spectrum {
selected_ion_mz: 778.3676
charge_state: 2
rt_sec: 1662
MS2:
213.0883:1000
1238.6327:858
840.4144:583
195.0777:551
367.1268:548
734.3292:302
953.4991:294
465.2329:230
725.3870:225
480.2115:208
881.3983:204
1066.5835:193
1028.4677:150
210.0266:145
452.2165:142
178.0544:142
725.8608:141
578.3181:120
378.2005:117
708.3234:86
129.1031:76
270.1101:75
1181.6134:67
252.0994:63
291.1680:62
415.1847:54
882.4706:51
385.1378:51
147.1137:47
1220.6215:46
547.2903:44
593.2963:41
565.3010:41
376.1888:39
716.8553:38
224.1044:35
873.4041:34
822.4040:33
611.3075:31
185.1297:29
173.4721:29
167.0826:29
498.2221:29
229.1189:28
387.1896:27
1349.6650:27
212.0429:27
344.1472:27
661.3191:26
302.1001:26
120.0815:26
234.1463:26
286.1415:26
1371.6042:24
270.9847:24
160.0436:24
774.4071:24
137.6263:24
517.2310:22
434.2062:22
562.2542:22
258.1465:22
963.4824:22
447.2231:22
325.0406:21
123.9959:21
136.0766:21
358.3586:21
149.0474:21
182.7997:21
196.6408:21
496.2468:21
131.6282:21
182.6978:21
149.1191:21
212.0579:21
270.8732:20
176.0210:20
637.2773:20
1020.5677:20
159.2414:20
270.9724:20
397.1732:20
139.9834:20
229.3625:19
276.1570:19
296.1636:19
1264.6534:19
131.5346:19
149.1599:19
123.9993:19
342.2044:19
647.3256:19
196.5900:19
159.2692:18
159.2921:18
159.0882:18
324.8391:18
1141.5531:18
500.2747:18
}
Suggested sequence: LADDLFFPC(cam)SQSR
Certainty: 90%
Runners-up: nothing close
Modified residues: carbamidomethylation on C9; Molecular formula: C68H102N18O22S; Monoisotopic mass: 1554.7137 Da; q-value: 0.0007
Assignments: y5 637.2773, y6 +P 734.3292, y7 +F 881.3983, y8 +F 1028.4677, y9 +L 1141.5531, y11 +DD 1371.6042, b2 +LA 185.1297, b4 +DD 415.1847, b7 +LFF 822.4040, b4-H2O 397.1732, a4 387.1896, F immonium 120.0815

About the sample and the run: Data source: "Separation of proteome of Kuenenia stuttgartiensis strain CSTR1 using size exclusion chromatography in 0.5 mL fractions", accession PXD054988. Sample species: Candidatus Kuenenia stuttgartensis. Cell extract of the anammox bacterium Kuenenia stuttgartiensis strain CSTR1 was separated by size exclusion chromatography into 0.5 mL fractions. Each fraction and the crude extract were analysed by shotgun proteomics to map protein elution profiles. Conditions of this sample: run type: fraction series; strain: CSTR1; material: cell extract; extract: size exclusion fraction F18 (0.5 mL); fraction: F18. Protein cleavage by trypsin. Acquisition: HCD on Orbitrap Fusion.